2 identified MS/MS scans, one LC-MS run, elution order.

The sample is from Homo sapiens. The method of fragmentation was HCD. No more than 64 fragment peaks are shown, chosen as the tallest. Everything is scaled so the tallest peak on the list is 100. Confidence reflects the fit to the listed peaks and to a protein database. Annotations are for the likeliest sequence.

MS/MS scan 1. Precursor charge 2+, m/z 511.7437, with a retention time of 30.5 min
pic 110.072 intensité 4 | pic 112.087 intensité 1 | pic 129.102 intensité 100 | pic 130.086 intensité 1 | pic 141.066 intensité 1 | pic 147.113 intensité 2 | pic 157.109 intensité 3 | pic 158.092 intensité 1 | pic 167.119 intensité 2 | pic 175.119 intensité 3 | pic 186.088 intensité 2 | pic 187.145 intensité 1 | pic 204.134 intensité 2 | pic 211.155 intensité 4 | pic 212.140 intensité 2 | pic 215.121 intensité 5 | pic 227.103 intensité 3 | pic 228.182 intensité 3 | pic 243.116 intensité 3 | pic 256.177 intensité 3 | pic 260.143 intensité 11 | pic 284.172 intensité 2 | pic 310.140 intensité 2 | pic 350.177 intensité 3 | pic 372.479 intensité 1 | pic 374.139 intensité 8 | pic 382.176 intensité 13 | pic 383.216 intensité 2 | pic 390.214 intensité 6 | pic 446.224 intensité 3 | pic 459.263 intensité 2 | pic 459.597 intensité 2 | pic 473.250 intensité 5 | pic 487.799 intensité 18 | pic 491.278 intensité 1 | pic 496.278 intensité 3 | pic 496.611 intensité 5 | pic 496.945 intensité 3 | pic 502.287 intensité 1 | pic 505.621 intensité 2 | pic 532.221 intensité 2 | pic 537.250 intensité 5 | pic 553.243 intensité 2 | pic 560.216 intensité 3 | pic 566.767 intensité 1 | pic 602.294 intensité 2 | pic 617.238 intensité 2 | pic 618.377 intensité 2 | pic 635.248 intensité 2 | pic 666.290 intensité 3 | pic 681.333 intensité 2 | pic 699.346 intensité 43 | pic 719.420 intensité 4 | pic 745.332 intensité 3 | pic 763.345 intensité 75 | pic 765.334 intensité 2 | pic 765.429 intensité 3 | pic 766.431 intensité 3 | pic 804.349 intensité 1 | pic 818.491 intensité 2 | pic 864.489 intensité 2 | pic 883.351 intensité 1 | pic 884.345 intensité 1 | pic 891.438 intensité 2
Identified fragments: y1-H2O (129.102) | y1-NH3 (130.086) | y1 (147.113) | y2 (204.134) | b2-NH3 (243.116) | b2 (260.143) | y6-CH4SO^2 (350.177) | int PEM(ox) (374.139) | y6^2 (382.176) | y3 (390.214) | y7^2 (446.224) | y4-CH4SO (473.250) | y4 (537.250) | int PEM(ox)W (560.216) | y5-CH4SO (602.294) | int PEM(ox)WG (617.238) | y5 (666.290) | y6-CH4SO (699.346) | y6-H2O (745.332) | y6 (763.345) | y7 (891.438)
Peptide call: MKPEM(ox)WGK
How sure: 99%
Monoisotopic mass: 1021.4725 Da
Matched intensity: 73%
Bonds covered: 7 of 7
Order not fixed by the main ion series: none

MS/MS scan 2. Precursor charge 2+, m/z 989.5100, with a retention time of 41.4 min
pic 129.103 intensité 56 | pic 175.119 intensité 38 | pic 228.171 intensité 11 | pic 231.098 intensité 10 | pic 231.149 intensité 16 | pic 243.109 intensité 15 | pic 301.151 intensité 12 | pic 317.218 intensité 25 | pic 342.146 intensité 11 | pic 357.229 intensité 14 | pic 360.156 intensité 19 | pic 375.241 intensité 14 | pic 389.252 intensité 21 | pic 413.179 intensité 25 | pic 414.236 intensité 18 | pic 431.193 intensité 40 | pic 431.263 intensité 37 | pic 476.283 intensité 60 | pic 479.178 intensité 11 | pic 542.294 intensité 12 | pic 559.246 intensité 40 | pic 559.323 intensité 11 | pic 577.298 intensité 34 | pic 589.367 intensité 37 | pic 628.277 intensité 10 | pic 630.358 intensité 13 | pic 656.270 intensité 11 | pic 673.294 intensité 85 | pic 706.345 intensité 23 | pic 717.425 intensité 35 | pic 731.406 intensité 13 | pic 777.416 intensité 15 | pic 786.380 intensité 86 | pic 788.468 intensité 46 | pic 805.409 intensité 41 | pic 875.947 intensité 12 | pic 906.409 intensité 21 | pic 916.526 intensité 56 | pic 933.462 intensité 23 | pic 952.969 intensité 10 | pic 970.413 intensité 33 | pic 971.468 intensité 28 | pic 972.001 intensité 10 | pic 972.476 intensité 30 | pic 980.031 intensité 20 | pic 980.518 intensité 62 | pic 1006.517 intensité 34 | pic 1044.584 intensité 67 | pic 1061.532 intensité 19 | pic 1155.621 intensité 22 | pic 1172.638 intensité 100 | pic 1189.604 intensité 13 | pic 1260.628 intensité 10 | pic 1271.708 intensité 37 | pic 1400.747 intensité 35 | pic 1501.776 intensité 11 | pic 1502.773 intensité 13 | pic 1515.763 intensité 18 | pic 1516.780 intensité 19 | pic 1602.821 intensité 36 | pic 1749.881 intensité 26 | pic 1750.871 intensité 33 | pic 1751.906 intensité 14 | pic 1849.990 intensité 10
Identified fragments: y1 (175.119) | b2 (228.171) | b3-H2O (357.229) | b3 (375.241) | y3 (389.252) | y4 (476.283) | int FSDE (479.178) | b5 (577.298) | y5 (589.367) | b6 (706.345) | y6 (717.425) | a7 (777.416) | b14-NH3^2 (786.380) | y7 (788.468) | b7 (805.409) | y8 (916.526) | b8 (933.462) | parent-H2O^2 (980.031) | parent-NH3^2 (980.518) | y9 (1044.584) | b9 (1061.532) | y10-NH3 (1155.621) | y10 (1172.638) | b10 (1189.604) | b11 (1260.628) | y11 (1271.708) | y12 (1400.747) | b13 (1501.776) | b13+i (1502.773) | y13 (1515.763) | y13+i (1516.780) | y14 (1602.821) | y15 (1749.881) | y15+i (1750.871)
Peptide call: KVFSDEVQQQAQLSTIR selected as M+1
How sure: 90%
Monoisotopic mass: 1976.0327 Da
Matched intensity: 62%
Bonds covered: 14 of 16
Protein match: Eukaryotic translation initiation factor 3 subunit L (EIF3L, Q9Y262)
Order not fixed by the main ion series: K1-V2, T15-I16